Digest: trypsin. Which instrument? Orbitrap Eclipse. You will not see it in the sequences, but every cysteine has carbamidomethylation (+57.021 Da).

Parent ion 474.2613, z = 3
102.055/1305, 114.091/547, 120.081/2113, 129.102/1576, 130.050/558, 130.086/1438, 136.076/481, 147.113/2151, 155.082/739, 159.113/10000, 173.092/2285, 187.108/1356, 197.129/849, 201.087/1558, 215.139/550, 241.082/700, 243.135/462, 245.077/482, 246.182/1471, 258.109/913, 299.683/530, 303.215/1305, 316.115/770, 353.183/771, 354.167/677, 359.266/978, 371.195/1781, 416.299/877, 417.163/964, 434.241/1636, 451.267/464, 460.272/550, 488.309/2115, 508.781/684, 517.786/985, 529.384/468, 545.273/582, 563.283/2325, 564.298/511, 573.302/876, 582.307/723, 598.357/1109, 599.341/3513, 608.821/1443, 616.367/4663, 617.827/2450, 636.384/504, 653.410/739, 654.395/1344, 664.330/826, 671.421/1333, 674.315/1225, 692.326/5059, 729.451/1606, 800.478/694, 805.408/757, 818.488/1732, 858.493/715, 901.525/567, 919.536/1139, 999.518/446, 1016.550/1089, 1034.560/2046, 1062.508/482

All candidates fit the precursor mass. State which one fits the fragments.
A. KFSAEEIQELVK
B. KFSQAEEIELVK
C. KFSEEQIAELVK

Select A (KFSAEEIQELVK). Matched b and y ions by option: 13 for A, 6 for B and 7 for C.

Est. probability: 99%
Interpreted peaks:
immonium E 102.055
immonium F 120.081
y1-H2O 129.102
y1-NH3 130.086
y1 147.113
internal AE-CO 173.092
internal AE 201.087
internal EI-CO 215.139
internal EI 243.135
y2 246.182
internal QE 258.109
y5-H2O 2+ 299.683
internal EIQ-H2O 353.183
y3 359.266
internal EIQ 371.195
internal SAEE 417.163
b4 434.241
y4 488.309
b5-H2O 545.273
b5 563.283
y10-H2O 2+ 564.298
y10 2+ 573.302
y5-H2O 598.357
y5-NH3 599.341
y5 616.367
a6 664.330
b6-H2O 674.315
b6 692.326
y6 729.451
b7 805.408
y7 858.493
b9 1062.508